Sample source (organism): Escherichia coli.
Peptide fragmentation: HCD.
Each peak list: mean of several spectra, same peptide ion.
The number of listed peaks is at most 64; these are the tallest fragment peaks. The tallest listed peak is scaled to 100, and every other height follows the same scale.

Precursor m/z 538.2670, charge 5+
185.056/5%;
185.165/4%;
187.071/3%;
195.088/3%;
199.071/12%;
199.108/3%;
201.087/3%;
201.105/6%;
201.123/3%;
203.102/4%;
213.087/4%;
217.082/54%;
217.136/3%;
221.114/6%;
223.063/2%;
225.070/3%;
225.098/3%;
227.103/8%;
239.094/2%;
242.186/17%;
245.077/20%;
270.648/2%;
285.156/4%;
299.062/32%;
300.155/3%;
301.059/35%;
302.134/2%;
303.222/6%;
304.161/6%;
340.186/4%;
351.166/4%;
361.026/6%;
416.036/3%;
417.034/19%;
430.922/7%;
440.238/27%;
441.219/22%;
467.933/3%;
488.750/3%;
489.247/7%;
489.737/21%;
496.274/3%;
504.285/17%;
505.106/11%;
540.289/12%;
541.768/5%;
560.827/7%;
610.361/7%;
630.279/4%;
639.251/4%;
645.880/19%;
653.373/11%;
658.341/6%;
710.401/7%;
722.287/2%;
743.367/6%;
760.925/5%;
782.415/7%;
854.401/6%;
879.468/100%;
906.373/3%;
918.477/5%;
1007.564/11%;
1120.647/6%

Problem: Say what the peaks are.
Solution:
- y2, 304.161
- y3, 441.219
- y3++, 221.114
- y4, 540.289
- y4++, 270.648
- y5, 653.373
- y6, 782.415
- y7, 879.468
- y7++, 440.238
- y8, 1007.564
- y8++, 504.285
- y9, 1120.647
- y9++, 560.827
- y10++, 610.361
- y11++, 645.880
- y11+++, 430.922
- y12++, 710.401
- y13++, 760.925
- y16++, 918.477
- y17+++, 658.341
- b2, 245.077
- a2, 217.082
- internal GE, 187.071
- internal HG, 195.088
- internal PE-CO, 199.108
- internal EA, 201.087
- internal PE, 227.103
- internal LK, 242.186
- internal NGI, 285.156
- internal EAV, 300.155
- internal TEA, 302.134
- internal PEI, 340.186

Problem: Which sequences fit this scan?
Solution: DENGIWHGEETEAVLKPEIVHER
ID confidence: very high, 99%
Alternative assignments: none close

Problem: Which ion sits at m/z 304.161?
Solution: Identity of m/z 304.161: y2 - the last 2 residues (ER), charge 1+.